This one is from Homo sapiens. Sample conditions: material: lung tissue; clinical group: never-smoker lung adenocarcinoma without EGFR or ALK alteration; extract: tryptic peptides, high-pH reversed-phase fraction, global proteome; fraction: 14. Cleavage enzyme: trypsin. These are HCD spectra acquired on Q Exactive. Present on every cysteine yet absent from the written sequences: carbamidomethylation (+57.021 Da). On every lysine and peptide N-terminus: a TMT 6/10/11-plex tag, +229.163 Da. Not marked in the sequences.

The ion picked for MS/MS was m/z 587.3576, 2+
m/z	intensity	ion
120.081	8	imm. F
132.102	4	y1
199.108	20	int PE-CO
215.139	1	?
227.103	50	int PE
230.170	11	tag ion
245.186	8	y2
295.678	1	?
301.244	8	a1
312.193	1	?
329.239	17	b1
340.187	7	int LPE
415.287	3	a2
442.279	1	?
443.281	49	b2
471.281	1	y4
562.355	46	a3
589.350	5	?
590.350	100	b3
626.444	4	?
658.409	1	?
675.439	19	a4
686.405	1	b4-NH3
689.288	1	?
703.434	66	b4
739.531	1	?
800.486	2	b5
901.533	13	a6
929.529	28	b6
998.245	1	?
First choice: VNFLPEII (confidence 0.99)
Chemical formula: C54[13C]4H93N10[15N]O14
Calculated monoisotopic mass: 1172.7008 Da
Mass error: -0.1 ppm
Explained intensity: 96%
Species: Homo sapiens
Measured neutral mass: 1172.701 Da
Termini: one end was not made by the enzyme
Order not fixed by the main ion series: none